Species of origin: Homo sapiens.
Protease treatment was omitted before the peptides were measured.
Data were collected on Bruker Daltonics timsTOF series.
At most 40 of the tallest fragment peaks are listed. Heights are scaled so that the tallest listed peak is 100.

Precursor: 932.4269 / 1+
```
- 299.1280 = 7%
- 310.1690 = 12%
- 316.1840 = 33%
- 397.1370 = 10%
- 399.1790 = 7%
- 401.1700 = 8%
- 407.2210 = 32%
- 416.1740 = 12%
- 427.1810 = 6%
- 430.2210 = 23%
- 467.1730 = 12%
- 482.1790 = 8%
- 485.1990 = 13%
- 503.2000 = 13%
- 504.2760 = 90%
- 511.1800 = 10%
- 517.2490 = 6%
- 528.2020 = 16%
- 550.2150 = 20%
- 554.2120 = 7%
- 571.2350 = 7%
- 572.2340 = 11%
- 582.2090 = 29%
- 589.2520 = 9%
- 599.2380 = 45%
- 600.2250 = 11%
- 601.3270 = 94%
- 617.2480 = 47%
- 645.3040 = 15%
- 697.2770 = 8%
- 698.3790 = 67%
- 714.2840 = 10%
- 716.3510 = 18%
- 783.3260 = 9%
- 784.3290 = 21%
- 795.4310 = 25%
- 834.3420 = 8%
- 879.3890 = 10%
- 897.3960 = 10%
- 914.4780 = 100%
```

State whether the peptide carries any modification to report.
None to report.

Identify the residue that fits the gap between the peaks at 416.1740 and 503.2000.
The step is 87.0260; serine (S) has residue mass 87.0320 and matches it.

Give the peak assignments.
y3+ at 316.1840; y4+ at 430.2210; y5+ at 517.2490; y7+ at 645.3040; y8+ at 716.3510; b5+ at 416.1740; b6+ at 503.2000; b7+ at 617.2480; b8+ at 714.2840; b6-H2O+ at 485.1990; b7-H2O+ at 599.2380; b7-NH3+ at 600.2250; b8-NH3+ at 697.2770; b9-H2O+ at 783.3260; b9-NH3+ at 784.3290; a7+ at 589.2520; int SNP at 299.1280

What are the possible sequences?
SEAGASNPSL (99%)

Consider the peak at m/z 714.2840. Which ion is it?
The ion b8+ accounts for m/z 714.2840: the first 8 residues (SEAGASNP), charge 1+.

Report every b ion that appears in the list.
b5, b6, b7 and b8.

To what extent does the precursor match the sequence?
The computed m/z is 932.4320; the error is therefore -5.4 ppm.